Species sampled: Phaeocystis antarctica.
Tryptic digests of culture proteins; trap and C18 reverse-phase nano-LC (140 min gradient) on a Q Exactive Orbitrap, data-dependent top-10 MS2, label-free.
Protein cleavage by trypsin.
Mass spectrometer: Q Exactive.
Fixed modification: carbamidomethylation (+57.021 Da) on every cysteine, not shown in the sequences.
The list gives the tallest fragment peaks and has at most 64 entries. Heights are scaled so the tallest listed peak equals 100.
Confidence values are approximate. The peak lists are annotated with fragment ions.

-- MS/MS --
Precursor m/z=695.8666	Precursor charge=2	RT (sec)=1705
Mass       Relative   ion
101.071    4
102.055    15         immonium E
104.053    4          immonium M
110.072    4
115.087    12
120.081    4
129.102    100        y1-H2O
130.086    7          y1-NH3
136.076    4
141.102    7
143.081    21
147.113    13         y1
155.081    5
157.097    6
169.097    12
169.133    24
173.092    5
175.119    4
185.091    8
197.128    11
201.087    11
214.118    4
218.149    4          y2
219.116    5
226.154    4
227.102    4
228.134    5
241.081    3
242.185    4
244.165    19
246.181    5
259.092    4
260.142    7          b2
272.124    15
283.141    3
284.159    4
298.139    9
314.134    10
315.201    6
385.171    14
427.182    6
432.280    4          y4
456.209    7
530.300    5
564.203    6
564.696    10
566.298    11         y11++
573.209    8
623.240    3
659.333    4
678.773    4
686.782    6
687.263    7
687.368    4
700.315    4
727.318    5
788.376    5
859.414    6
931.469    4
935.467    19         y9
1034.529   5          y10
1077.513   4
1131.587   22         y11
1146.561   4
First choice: MKPVSTEADLTAK
Match probability: 0.99
PTMs: none
Elemental formula: C59H103N15O21S
Error: +0.9 ppm
Intensity explained: 37%
Bond coverage: 6 of 12
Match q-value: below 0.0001
From protein: ABC transporter domain-containing protein (PANT1444_LOCUS2853, A0A7S0E382)
Position in protein: 110-122
Order not shown by the fragments: M1-K2, S5-D9, L10-T11